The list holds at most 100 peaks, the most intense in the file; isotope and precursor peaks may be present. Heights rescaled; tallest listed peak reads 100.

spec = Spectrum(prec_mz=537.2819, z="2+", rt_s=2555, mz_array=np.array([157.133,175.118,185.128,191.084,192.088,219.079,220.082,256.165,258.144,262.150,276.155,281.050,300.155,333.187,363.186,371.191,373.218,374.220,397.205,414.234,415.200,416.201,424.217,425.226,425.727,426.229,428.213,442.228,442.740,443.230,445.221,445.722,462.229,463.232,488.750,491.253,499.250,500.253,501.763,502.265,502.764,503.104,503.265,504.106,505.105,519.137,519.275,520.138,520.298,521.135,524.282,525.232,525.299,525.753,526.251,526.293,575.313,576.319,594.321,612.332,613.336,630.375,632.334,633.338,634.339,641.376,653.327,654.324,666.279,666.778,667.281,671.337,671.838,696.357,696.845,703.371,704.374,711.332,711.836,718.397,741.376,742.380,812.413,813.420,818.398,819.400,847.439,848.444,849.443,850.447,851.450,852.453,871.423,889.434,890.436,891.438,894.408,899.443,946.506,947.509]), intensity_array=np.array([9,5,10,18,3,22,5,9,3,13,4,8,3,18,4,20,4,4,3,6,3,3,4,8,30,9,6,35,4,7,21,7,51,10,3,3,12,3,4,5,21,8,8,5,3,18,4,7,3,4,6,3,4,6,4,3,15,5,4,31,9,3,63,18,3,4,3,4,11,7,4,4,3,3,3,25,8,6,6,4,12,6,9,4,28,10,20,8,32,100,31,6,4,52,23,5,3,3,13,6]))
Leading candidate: ALADAGIEASR
How sure: 99%
Matched intensity: 52%
Bonds covered: 10 of 10
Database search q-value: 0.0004
Residues whose order the peaks leave open: none
Interpreted peaks:
a2 157.133
y1 175.118
b2 185.128
b3 256.165
y2 262.150
internal LAD 300.155
y3 333.187
b4 371.191
a5 414.234
b5-H2O 424.217
b5 442.228
b5 isotope 443.230
y9++ 445.221
y9++ isotope 445.722
y4 462.229
y4 isotope 463.232
b6 499.250
b6 isotope 500.253
y10++ 501.763
y5 575.313
y5 isotope 576.319
b7-H2O 594.321
b7 612.332
b7 isotope 613.336
y6 632.334
y6 isotope 633.338
y6 2nd isotope 634.339
y7 703.371
y7 isotope 704.374
b8 741.376
b8 isotope 742.380
b9 812.413
b9 isotope 813.420
y8 818.398
y8 isotope 819.400
y9-H2O 871.423
y9 889.434
y9 isotope 890.436
y9 2nd isotope 891.438
b10 899.443

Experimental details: Protein digestion was performed with trypsin. These are CID spectra acquired on LTQ Orbitrap Velos.